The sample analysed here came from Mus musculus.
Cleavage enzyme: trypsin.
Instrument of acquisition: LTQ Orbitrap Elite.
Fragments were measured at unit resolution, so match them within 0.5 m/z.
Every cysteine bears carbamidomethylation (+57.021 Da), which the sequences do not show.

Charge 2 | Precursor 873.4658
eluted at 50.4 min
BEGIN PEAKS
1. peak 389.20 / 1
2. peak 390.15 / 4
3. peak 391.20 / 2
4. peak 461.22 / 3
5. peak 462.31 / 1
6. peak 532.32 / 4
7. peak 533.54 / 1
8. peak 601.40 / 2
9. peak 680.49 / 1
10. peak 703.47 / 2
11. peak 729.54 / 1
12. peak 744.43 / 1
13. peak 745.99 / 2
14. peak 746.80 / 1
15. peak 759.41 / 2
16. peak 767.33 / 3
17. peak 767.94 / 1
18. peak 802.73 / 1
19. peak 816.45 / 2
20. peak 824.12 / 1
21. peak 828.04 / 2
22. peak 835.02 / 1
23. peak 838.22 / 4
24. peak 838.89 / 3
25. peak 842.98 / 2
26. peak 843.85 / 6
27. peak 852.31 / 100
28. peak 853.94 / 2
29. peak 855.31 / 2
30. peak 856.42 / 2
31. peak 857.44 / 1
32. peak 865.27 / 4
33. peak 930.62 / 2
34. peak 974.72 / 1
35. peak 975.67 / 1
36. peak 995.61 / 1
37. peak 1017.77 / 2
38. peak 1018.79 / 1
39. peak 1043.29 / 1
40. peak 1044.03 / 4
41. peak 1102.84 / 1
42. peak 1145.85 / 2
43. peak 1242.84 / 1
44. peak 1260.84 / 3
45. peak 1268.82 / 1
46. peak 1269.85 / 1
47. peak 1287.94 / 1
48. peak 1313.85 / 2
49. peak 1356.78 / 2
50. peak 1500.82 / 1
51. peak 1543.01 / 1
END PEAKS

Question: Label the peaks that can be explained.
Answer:
  390.15 y3
  461.22 y4
  532.32 y5
  703.47 y6
  1260.84 y11
  767.33 y14++
  601.40 b6
  1356.78 b13

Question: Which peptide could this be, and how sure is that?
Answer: VLSGEDKSNIK[+43.0058]AAWGK
Reliability: 90%

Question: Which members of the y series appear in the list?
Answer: y3, y4, y5, y6, y11 and y14.

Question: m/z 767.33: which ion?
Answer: m/z 767.33 represents y14++, namely the last 14 residues (SGEDKSNIKAAWGK), charge 2+.

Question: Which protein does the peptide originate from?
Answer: Hemoglobin subunit alpha (Hba, P01942), residues 2 to 17 (not unique: other genes encoding it, 7).

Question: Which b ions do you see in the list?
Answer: b6 and b13.